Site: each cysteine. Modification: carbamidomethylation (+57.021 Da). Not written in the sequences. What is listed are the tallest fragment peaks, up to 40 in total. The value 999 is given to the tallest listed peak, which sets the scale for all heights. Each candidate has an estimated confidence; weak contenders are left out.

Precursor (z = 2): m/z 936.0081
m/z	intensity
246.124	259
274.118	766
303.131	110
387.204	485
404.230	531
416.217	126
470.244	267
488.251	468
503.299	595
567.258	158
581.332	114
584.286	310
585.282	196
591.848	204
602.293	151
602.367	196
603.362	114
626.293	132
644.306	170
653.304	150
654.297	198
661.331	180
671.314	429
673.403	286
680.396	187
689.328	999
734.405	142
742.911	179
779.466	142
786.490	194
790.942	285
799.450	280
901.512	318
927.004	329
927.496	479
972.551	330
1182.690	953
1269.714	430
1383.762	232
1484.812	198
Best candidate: not identified

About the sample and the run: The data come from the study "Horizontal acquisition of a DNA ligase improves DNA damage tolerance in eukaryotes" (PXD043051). The sample analysed here came from Adineta vaga. The sample: material: whole animal soluble protein extract. Enzyme: trypsin. Spectra were acquired on timsTOF Pro.